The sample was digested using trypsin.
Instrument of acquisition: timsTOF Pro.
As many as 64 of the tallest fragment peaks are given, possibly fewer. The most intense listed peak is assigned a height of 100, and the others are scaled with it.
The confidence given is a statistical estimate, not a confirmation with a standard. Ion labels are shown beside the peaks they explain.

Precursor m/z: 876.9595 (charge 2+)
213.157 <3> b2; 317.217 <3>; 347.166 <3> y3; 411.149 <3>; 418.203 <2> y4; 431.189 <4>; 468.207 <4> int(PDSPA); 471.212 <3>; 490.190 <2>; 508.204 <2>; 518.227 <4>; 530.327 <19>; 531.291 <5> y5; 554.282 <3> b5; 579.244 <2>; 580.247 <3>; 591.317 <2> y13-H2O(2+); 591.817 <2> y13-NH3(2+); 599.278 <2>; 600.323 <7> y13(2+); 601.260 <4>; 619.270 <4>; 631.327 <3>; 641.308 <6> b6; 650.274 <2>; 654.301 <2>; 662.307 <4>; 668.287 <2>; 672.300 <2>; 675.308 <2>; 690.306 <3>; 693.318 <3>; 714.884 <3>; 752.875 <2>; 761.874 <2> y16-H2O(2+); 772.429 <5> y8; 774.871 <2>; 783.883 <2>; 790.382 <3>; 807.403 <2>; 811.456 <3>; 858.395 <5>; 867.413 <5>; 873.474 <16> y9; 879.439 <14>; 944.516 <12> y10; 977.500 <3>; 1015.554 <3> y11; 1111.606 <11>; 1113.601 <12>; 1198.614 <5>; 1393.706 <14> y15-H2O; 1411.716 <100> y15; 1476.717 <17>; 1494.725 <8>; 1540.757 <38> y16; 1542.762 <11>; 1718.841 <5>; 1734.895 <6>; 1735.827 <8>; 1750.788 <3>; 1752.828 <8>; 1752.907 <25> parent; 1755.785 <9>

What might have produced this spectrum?
LVEPDSPAATAGLLAGDR, 0.99

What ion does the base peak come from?
m/z 1411.716: y15, the last 15 residues (PDSPAATAGLLAGDR), charge 1+.

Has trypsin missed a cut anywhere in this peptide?
None.

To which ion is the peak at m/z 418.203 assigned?
The peak at m/z 418.203 is assigned to y4, which represents the last 4 residues (AGDR), charge 1+.